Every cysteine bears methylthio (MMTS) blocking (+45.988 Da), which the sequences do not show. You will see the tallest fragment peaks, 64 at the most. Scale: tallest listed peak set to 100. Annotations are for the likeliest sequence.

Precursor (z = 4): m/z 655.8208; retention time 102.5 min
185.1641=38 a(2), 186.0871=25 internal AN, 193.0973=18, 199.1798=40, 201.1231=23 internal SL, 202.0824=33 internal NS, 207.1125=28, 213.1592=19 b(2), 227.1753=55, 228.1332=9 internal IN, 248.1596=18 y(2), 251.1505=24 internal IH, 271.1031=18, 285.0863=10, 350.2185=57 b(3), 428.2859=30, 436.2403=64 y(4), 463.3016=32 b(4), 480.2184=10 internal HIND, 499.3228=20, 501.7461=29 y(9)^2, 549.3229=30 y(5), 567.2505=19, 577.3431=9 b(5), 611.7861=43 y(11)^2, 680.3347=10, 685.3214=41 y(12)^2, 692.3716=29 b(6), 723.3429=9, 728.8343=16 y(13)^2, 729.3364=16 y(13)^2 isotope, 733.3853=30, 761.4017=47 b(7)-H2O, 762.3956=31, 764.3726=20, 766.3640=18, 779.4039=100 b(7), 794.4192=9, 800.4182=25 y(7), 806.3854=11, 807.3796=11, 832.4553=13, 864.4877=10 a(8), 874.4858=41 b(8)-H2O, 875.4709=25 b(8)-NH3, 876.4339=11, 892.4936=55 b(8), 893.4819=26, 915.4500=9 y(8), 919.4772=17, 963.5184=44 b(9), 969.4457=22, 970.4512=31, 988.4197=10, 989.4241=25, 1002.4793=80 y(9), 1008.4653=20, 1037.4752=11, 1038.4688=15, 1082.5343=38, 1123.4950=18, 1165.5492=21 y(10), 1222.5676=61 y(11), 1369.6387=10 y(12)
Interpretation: VIHINDSLANSSFGYSDNHISTTK
Confidence: 0.99
Alternatives: none
Mods: none; Chemical formula: C113H174N32O40; Calculated mass: 2619.2565 Da; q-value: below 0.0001; Measured neutral mass: 2619.254 Da; Residues whose order the peaks leave open: V1-I2, N10-S11, N18-H19, S21-T22, T23-K24

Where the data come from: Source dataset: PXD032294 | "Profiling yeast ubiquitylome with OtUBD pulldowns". Sample source (organism): Saccharomyces cerevisiae. Sample details: material: whole cell lysate, affinity pulldown eluate; medium: YPD; time: mid-exponential phase. Proteins were proteolysed with trypsin. Mass spectrometer: Q Exactive.